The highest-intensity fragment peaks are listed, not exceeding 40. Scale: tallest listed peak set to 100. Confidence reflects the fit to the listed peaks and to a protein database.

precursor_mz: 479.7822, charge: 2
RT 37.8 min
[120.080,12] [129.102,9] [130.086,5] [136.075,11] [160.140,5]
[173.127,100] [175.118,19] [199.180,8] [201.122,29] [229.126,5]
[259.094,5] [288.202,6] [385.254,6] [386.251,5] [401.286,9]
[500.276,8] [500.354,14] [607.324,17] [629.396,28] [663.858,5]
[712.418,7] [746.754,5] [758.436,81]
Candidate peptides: {"SLEEVIIR": "99%"}
Modified residues: none
Chemical formula: C42H75N11O14
Intensity explained: 73%
Bonds covered: 6 of 7
Species: Caenorhabditis elegans
Residues the ladder does not order: S1-L2
Peaks accounted for: a(2) at 173.127; y(1) at 175.118; b(2) at 201.122; internal EE at 259.094; y(2) at 288.202; y(3) at 401.286; y(4) at 500.354; y(5) at 629.396; y(6) at 758.436

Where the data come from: Species sampled: Caenorhabditis elegans. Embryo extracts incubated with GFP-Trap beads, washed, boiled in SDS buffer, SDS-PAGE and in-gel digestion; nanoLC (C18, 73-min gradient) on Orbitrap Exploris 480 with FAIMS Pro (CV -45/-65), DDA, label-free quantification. Recorded for this sample: material: embryos; treatment: heat stress (26 °C); extract: GFP-Trap immunoprecipitation. Proteins were digested with trypsin. Run on Orbitrap Exploris 480, fragmented with HCD.